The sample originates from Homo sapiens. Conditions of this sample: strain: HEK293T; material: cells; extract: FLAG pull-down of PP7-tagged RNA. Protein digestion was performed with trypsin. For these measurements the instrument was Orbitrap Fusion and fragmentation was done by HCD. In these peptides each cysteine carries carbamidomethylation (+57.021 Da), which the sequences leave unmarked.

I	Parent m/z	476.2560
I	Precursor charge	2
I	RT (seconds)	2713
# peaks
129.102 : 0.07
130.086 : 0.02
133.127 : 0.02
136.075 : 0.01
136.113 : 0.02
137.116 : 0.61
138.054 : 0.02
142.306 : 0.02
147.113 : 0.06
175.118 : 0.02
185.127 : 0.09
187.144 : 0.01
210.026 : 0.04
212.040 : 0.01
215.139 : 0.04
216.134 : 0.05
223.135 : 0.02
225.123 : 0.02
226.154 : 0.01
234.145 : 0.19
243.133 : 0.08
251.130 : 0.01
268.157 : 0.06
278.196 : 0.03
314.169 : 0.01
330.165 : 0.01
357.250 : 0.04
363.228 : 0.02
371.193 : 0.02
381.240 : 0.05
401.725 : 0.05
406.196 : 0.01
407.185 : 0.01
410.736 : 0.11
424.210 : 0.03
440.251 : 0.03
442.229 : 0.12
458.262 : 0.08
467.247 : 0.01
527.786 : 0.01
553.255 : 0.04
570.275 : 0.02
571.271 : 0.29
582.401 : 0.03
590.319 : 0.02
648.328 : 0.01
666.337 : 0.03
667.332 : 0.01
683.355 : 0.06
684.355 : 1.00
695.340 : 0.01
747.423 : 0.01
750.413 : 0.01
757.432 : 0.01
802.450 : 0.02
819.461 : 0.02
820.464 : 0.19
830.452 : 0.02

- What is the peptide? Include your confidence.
  1. MK(+8)LEQER(+10): high

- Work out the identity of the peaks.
  185.127 -> y1, 314.169 -> y2, 442.229 -> y3, 571.271 -> y4, 684.355 -> y5, 820.464 -> y6, 410.736 -> y6++, 268.157 -> b2, 381.240 -> b3, 553.255 -> y4-H2O, 667.332 -> y5-NH3, 802.450 -> y6-H2O, 251.130 -> b2-NH3, 363.228 -> b3-H2O, 467.247 -> parent-H2O++, 215.139 -> LE-CO internal, 225.123 -> LE-H2O internal, 243.133 -> LE internal, 371.193 -> LEQ internal

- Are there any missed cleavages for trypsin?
  No missed sites.

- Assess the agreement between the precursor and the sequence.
  Taking 476.2560 as the calculated m/z, the error equals 0.0 ppm.

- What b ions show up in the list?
  b2 and b3.

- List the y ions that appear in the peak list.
  y1, y2, y3, y4, y5 and y6.